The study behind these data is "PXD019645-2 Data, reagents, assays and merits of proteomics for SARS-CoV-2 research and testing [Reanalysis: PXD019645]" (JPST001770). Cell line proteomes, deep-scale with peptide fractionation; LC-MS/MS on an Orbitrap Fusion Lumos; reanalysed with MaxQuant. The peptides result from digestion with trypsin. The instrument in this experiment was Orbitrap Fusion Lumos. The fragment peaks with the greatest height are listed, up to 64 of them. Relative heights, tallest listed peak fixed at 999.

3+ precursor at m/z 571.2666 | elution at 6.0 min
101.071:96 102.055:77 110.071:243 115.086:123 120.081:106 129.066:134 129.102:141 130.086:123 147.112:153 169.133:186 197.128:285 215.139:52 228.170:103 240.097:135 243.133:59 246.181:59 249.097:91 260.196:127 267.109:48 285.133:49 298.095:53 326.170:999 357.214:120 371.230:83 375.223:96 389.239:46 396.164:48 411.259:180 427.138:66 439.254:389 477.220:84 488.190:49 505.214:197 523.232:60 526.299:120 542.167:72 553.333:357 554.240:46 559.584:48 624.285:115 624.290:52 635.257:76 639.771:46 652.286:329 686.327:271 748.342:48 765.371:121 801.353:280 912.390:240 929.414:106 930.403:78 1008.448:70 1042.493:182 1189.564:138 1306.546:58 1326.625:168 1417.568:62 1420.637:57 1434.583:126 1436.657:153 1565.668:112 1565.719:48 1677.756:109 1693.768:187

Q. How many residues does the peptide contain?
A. It contains 13 residues.

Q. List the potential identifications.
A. EQQHFLQDC[Carbamidomethyl]HELK
Match probability: 99%

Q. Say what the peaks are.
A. 147.11: y1 +K | 260.20: y2 +L | 389.24: y3 +E | 526.30: y4 +H | 686.33: y5 +C[Carbamidomethyl] | 801.35: y6 +D | 929.41: y7 +Q | 1042.49: y8 +L | 1189.56: y9 +F | 1326.63: y10 +H | 1565.67: b12 | 129.10: y1-H2O | 130.09: y1-NH3 | 371.23: y3-H2O | 912.39: y7-NH3 | 1565.72: y12-NH3 | 240.10: b2-H2O | 505.21: b4-H2O | 652.29: b5-H2O | 765.37: b6-H2O | 1008.45: b8-H2O | 1434.58: b11-H2O | 102.06: a1 | 215.14: internal EL-CO | 243.13: internal EL | 249.10: internal HE-H2O | 267.11: internal HE | 285.13: internal HF | 298.10: internal C[Carbamidomethyl]H | 427.14: internal C[Carbamidomethyl]HE | 542.17: internal DC[Carbamidomethyl]HE | 101.07: Q immonium | 110.07: H immonium | 120.08: F immonium

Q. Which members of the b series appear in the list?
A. b12.

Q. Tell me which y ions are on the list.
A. y1, y2, y3, y4, y5, y6, y7, y8, y9 and y10.

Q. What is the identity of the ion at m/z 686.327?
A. m/z 686.327 represents y5, namely the last 5 residues (CHELK), charge 1+.

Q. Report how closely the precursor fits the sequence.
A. m/z calculated: 571.2667. Resulting error: -0.3 ppm.